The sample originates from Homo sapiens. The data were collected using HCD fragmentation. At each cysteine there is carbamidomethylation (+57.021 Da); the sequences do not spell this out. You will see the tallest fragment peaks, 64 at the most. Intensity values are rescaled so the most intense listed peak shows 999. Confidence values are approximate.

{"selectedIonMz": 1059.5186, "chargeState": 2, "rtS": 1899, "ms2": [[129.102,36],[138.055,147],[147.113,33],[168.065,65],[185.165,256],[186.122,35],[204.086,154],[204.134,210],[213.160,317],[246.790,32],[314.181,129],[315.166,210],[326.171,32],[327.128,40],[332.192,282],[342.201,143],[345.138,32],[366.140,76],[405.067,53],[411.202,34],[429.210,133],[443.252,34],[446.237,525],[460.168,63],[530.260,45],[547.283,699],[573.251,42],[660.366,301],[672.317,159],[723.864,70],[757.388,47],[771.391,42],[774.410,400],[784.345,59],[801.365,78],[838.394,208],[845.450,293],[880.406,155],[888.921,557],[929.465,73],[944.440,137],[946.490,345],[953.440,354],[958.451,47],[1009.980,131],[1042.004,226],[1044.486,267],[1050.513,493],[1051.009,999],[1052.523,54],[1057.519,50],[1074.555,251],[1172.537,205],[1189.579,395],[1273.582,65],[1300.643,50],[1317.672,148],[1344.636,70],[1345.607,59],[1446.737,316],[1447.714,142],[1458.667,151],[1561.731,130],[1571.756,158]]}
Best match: VLETNDEKDQTANLTNQGK, high, 99%
PTMs: none; Chemical formula: C86H144N26O36; Precursor mass error: -0.5 ppm; Intensity explained: 90%; Observed mass: 2117.023 Da; Order taken from the database: none
Peak assignments: 129.10 = y(1)-18 | 147.11 = y(1) | 185.17 = a(2) | 186.12 = y(2)-18 | 204.13 = y(2) | 213.16 = b(2) | 314.18 = y(3)-18 | 315.17 = y(3)-17 | 327.13 = ETN-18 internal | 332.19 = y(3) | 342.20 = b(3) | 345.14 = ETN internal | 429.21 = y(4)-17 | 443.25 = b(4) | 446.24 = y(4) | 460.17 = ETND internal | 530.26 = y(5)-17 | 547.28 = y(5) | 660.37 = y(6) | 672.32 = b(6) | 723.86 = y(13)^2 | 757.39 = y(7)-17 | 774.41 = y(7) | 784.35 = b(7)-17 | 801.37 = b(7) | 838.39 = y(15)^2 | 845.45 = y(8) | 880.41 = y(16)-17^2 | 888.92 = y(16)^2 | 929.47 = b(8) | 944.44 = y(17)-18^2 | 946.49 = y(9) | 953.44 = y(17)^2 | 1009.98 = y(18)^2 | 1044.49 = b(9) | 1050.51 = precursor-18^2 | 1051.01 = precursor-17^2 | 1057.52 = y(10)-17 | 1074.56 = y(10) | 1172.54 = b(10) | 1189.58 = y(11) | 1273.58 = b(11) | 1300.64 = y(12)-17 | 1317.67 = y(12) | 1344.64 = b(12) | 1446.74 = y(13) | 1458.67 = b(13) | 1561.73 = y(14) | 1571.76 = b(14)